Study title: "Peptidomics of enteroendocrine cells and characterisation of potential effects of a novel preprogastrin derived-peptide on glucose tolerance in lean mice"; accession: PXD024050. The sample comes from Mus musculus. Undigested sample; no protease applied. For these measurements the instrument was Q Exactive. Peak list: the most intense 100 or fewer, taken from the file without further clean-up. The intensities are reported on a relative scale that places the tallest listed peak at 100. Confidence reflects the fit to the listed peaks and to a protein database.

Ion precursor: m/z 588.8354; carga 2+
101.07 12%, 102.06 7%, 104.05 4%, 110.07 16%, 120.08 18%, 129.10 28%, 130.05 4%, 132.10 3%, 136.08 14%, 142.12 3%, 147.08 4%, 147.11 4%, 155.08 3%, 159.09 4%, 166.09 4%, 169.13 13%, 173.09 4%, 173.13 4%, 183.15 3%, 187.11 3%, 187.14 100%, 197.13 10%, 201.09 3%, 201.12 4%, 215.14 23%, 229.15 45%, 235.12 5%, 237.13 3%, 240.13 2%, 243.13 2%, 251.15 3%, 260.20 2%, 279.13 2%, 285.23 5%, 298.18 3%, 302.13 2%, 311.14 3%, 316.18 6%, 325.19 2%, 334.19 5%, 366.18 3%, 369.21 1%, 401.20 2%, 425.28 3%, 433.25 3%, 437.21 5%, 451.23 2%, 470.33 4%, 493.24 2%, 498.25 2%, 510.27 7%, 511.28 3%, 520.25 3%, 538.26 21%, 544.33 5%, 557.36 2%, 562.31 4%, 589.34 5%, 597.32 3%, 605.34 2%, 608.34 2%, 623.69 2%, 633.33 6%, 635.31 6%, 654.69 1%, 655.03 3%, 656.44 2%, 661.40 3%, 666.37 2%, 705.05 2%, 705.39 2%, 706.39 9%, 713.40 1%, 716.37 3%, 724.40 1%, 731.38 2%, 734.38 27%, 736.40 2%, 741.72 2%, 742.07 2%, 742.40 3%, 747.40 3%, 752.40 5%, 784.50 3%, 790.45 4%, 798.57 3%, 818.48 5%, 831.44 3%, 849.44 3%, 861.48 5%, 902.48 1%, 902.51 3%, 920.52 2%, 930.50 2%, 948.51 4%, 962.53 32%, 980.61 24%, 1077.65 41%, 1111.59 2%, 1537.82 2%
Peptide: TITAEVHPVPL
Conf.: 99%
Mass error: +1.0 ppm; Bond coverage: 8 of 10; Protein match: Harmonin (Ush1c, Q9ES64); Protein positions: 389-399; Observed mass: 1175.656 Da
Explained peaks: 102.06 (immonium E), 110.07 (immonium H), 132.10 (y1), 155.08 (int TA-H2O), 173.09 (int TA), 187.14 (a2), 197.13 (b2-H2O), 201.09 (int AE), 215.14 (b2), 229.15 (y2), 235.12 (int HP), 237.13 (int VH), 298.18 (b3-H2O), 302.13 (int TAE), 334.19 (int VHP), 366.18 (int EVH), 369.21 (b4-H2O), 401.20 (int TAEV), 425.28 (y4), 433.25 (int VHPV), 437.21 (int AEVH), 498.25 (b5-H2O), 597.32 (b6-H2O), 661.40 (y6), 724.40 (a7), 734.38 (b7-H2O), 752.40 (b7), 790.45 (y7), 831.44 (b8-H2O), 849.44 (b8), 861.48 (y8), 920.52 (a9), 930.50 (b9-H2O), 948.51 (b9), 962.53 (y9)